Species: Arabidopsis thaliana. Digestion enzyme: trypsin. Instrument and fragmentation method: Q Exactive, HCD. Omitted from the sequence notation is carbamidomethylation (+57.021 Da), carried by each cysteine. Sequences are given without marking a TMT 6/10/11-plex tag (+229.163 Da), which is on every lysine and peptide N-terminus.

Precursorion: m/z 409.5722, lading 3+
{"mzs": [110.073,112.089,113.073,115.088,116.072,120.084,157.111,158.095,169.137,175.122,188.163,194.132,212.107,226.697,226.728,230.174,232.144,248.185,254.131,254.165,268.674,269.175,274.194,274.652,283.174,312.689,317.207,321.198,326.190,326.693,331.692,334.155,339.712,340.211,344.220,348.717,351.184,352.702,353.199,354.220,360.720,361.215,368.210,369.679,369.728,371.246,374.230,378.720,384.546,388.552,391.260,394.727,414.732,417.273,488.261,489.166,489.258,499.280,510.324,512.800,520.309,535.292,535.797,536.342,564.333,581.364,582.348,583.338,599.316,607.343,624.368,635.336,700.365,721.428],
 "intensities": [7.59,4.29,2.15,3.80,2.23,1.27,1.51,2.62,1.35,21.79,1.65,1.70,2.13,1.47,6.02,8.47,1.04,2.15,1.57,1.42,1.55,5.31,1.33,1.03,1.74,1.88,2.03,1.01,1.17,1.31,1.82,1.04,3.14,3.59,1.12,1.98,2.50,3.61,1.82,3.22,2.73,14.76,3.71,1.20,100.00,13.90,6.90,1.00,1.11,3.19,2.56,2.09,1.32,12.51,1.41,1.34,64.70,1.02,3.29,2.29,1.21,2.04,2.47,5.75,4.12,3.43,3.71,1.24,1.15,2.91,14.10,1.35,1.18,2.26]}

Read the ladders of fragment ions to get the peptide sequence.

Precursor neutral mass is 1225.695 Da (m/z 409.5722, charge state 3+).

y series from the C-terminal end, starting value H2O + H+ (19.018):
y1 175.122: +156.104 = R
y2 274.194: +99.072 = V
y3 371.246: +97.052 = P
MH+ exceeds the last y ion by 855.46, corresponding to a gap that this step does not resolve

From the N-terminus, the b series, with one proton (1.007) as its origin:
b1 317.207: +316.200 = S with the terminal +229.16
b2 374.230: +57.023 = G
b3 489.258: +115.028 = D

From b 489.258, y 371.246 and the neutral mass: 367.21 = a gap that this step does not resolve

From these steps alone: SGD{367.21}PVR.

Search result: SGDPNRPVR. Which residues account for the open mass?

PNR accounts for the 367.21 gap (calc. 367.197).
Peptide mass: 1225.673 Da (calculated).

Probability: 99%
Annotated peaks:
| m/z | ion |
|---|---|
| 112.089 | Imm-R-NH3 |
| 157.111 | y(1)-H2O |
| 158.095 | y(1)-NH3 |
| 175.122 | y(1) |
| 212.107 | int. PN |
| 230.174 | intact tag |
| 254.165 | int. RP |
| 274.194 | y(2) |
| 312.689 | y(5)-NH3++ |
| 317.207 | b(1) |
| 321.198 | y(5)++ |
| 354.220 | y(3)-NH3 |
| 361.215 | y(6)-NH3++ |
| 368.210 | int. PNR |
| 369.728 | y(6)++ |
| 371.246 | y(3) |
| 374.230 | b(2) |
| 489.258 | b(3) |
| 510.324 | y(4)-NH3 |
| 564.333 | int. PNRPV |
| 624.368 | y(5)-NH3 |
| 721.428 | y(6)-NH3 |